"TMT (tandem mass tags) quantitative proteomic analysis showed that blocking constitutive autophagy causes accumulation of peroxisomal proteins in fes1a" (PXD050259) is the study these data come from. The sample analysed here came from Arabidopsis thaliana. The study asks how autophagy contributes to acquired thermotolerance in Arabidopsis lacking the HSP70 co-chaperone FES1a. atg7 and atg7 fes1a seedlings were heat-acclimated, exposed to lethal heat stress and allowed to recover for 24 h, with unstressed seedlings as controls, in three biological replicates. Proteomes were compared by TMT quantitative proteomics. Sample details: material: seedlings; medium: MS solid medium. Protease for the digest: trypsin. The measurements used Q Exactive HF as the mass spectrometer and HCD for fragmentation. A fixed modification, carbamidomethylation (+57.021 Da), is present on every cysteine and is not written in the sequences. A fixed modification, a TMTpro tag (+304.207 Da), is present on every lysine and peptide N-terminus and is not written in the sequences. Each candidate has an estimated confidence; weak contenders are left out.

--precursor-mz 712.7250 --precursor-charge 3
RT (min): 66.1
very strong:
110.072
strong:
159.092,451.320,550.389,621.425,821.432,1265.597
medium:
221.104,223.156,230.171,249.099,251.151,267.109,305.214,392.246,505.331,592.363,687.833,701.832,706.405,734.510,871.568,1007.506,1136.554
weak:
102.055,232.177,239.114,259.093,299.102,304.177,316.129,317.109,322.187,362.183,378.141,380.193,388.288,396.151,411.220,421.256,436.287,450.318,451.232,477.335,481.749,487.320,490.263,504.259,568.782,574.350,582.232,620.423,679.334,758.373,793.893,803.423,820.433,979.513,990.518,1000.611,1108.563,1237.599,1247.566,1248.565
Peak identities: y1 +K 451.320, y2 +V 550.389, y3 +A 621.425, y4 +L 734.510, y5 +H 871.568, y5^2 436.287, y6 +E 1000.611, b1 +S 392.246, b2 +L 505.331, b3 +S 592.363, b4 +N 706.405, b5 +D 821.432, b6 +W 1007.506, b7 +E 1136.554, b8 +E 1265.597, b9^2 +H 701.832, b10^2 +L 758.373, b11^2 +A 793.893, b2-H2O 487.320, b3-H2O 574.350, b5-H2O 803.423, b8-NH3 1248.565, a2 477.335, a6 979.513, a7 1108.563, a8 1237.599, internal HL-CO 223.156, internal EH-CO 239.114, internal EH-H2O 249.099, internal HL 251.151, internal EE 259.093, internal EH 267.109, internal WE 316.129, internal SND 317.109, internal HLA 322.187, internal EHL-H2O 362.183, internal EEH-H2O 378.141, internal EHL 380.193, internal EEH 396.151, internal HLAV 421.256, internal EHLA 451.232, internal WEEH 582.232, Imm-E 102.055, Imm-H 110.072, Imm-W 159.092, intact tag 305.214
Interpretation: SLSNDWEEHLAVK, very strong
Molecular formula: C83[13C]14H152N20[15N]4O29
Mass error: +1.1 ppm
Precursor neutral mass: 2135.153 Da
Order not shown by the fragments: none